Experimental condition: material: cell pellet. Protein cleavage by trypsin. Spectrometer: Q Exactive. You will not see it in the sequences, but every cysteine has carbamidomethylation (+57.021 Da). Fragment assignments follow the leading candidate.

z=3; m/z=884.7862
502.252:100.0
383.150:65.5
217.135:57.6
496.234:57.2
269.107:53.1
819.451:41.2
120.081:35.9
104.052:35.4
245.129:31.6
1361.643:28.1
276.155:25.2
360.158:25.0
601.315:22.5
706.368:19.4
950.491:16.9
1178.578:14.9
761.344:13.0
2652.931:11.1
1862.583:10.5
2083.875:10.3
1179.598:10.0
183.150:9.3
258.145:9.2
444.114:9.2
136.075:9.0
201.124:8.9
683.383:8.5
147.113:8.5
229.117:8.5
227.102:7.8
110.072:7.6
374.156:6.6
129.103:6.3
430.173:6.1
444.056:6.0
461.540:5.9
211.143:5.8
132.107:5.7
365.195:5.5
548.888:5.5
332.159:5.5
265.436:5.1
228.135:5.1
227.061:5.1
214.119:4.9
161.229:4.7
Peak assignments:
Imm-M	104.052
Imm-H	110.072
Imm-F	120.081
y1-18	129.103
y1	147.113
IP-28 internal	183.150
TV internal	201.124
IP internal	211.143
PF-28 internal	217.135
PE internal	227.102
NI internal	228.135
ID internal	229.117
PF internal	245.129
y2-18	258.145
b2	269.107
y2	276.155
PFS internal	332.159
MID internal	360.158
HNI internal	365.195
b3	383.150
b4	496.234
y4	502.252
y5	601.315
PLIMID internal	683.383
b6	706.368
b7	819.451
b8	950.491
y12	1361.643
Best candidate: MHNIPLIMIDIPFSNTVDVPEEK (99%)
Chemical formula: C119H190N28O36S2; Precursor mass error: +1.1 ppm; Explained intensity: 83%; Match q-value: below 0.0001; Source protein: 2-hydroxyacyl-CoA dehydratase subunit D (fldB, A0A0B7GS50); Protein positions: 144-166